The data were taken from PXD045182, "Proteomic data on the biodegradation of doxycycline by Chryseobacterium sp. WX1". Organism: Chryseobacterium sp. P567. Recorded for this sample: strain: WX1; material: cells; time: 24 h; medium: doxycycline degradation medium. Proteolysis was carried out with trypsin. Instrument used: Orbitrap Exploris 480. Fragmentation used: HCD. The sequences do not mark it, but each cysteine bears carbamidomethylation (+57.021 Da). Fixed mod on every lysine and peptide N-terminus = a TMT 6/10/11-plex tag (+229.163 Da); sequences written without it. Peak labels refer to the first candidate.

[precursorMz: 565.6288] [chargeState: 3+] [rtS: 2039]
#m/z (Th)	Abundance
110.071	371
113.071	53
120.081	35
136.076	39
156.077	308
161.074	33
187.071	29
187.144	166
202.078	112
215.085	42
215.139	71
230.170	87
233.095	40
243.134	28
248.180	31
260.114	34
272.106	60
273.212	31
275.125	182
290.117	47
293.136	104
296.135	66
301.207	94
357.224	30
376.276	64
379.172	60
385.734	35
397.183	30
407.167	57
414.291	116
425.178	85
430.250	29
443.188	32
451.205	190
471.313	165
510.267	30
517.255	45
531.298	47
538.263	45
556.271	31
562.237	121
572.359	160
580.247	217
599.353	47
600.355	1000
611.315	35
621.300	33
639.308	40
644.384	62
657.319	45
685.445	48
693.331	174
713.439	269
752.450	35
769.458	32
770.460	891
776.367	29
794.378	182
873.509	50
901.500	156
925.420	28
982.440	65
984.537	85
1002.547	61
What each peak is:
ion	m/z
b4	600.355
b6	770.460
imm(H)	110.071
y1	156.077
b5	713.439
y5	580.247
y4	451.205
y2-H2O	275.125
y7	794.378
y6	693.331
int TL-CO	187.144
b3	471.313
a4	572.359
b7	901.500
y5-H2O	562.237
b2	414.291
y2	293.136
b1	301.207
cleaved tag	230.170
int EGTH	425.178
b8-H2O	984.537
int TL	215.139
int GTH	296.135
y9	982.440
b8	1002.547
int GMT-H2O	272.106
a7	873.509
a5	685.445
int GMT	290.117
int MT-H2O	215.085
int MT	233.095
b6-H2O	752.450
a1	273.212
y7-H2O	776.367
int GE	187.071
int EL	243.134
y8	925.420
Top hit: ALGELGMTLEGTHH
Probability correct: 99%
Chemical formula: C70[13C]4H120N19[15N]O23S | Calculated mass: 1693.8660 Da | Intensity explained: 83% | Cleavages seen: 12 of 13 | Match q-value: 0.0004 | Measured neutral mass: 1693.865 Da | Termini: one end was not made by the enzyme